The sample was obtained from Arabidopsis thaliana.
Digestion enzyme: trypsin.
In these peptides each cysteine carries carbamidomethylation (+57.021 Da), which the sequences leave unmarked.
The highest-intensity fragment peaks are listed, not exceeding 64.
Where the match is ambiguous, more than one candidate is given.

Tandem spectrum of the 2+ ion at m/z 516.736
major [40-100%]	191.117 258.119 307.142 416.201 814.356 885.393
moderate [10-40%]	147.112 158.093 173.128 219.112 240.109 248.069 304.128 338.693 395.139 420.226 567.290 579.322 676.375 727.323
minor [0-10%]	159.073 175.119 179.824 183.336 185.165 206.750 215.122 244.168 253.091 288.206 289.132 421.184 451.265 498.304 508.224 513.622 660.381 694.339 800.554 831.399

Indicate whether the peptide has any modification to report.
No.

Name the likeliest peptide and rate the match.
{"FASCFICK": 0.99}

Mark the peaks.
{"147.11": "y1", "191.12": "a2", "219.11": "b2", "248.07": "int(SC)", "289.13": "y2-H2O", "307.14": "y2", "395.14": "int(SCF)", "420.23": "y3", "508.22": "precursor-NH3^2+", "567.29": "y4", "727.32": "y5", "814.36": "y6", "885.39": "y7"}

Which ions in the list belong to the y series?
y1, y2, y3, y4, y5, y6 and y7.

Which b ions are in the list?
b2.

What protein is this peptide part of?
CCHC-type domain-containing protein (At5g52380, A0A178UL73), residues 151 to 158; number of other genes with the same peptide: 1.